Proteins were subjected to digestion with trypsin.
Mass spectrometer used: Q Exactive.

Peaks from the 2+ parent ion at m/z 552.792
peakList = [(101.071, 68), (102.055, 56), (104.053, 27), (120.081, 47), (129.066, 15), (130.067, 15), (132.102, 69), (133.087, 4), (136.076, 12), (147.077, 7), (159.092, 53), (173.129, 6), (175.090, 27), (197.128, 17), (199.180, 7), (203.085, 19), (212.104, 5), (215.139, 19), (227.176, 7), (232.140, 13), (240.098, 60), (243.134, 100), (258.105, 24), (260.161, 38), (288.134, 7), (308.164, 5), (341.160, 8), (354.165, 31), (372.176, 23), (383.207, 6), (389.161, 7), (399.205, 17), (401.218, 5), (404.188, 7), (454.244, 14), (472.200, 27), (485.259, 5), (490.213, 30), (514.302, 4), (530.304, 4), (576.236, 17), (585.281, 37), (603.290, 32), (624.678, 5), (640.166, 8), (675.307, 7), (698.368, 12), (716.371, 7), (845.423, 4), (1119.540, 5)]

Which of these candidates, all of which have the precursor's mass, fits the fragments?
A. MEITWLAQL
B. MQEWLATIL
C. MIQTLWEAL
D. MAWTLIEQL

The peptide is MAWTLIEQL (D). In terms of matched b and y ions, the counts are 3 for A, 1 for B, 1 for C and 7 for D.

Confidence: 99%
Assignments: 101.071 [imm. Q], 102.055 [imm. E], 104.053 [imm. M], 132.102 [y1], 159.092 [imm. W], 175.090 [a2], 197.128 [internal TL-18], 199.180 [internal LI-28], 203.085 [b2], 215.139 [internal TL], 227.176 [internal LI], 243.134 [y2-17], 260.161 [y2], 288.134 [internal WT], 372.176 [y3-17], 383.207 [internal WTL-18], 389.161 [b3], 401.218 [internal WTL], 472.200 [b4-18], 485.259 [y4-17], 490.213 [b4], 514.302 [internal WTLI], 585.281 [b5-18], 603.290 [b5], 698.368 [b6-18], 845.423 [b7]